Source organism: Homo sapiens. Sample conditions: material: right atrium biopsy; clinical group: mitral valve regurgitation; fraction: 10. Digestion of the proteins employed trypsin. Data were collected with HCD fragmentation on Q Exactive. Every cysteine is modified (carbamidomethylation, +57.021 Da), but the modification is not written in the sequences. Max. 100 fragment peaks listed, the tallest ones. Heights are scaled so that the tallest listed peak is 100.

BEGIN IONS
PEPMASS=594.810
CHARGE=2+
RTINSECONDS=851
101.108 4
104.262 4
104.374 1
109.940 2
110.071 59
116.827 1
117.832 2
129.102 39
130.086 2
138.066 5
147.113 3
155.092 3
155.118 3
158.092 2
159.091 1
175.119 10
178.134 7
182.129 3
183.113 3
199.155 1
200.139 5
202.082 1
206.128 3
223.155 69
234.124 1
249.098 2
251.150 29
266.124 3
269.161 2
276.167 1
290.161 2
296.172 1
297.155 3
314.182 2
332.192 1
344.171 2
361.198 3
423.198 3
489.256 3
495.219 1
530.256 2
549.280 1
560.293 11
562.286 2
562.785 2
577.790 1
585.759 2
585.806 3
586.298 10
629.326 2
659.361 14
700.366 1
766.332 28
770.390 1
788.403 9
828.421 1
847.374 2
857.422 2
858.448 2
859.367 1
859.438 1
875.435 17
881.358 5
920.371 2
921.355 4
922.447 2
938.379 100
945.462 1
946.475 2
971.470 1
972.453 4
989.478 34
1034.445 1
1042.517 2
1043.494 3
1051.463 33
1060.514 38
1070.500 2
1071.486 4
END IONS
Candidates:
#1 KANSEVAQWR, probability 99%
Modified residues: none | Molecular formula: C51H81N17O16 | Monoisotopic mass: 1187.6047 Da | Explained intensity: 31% | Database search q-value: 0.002 | Neutral mass: 1187.605 Da
Peak annotations:
m/z 101.108: a1
m/z 158.092: y1-17
m/z 159.091: W immonium
m/z 175.119: y1
m/z 182.129: b2-18
m/z 183.113: b2-17
m/z 200.139: b2
m/z 296.172: b3-18
m/z 297.155: b3-17
m/z 314.182: b3
m/z 344.171: y2-17
m/z 361.198: y2
m/z 489.256: y3
m/z 530.256: b5
m/z 560.293: y4
m/z 585.806: parent-18^2
m/z 586.298: parent-17^2
m/z 629.326: b6
m/z 659.361: y5
m/z 700.366: b7
m/z 770.390: y6-18
m/z 788.403: y6
m/z 828.421: b8
m/z 857.422: y7-18
m/z 875.435: y7
m/z 971.470: y8-18
m/z 972.453: y8-17
m/z 989.478: y8
m/z 1043.494: y9-17
m/z 1060.514: y9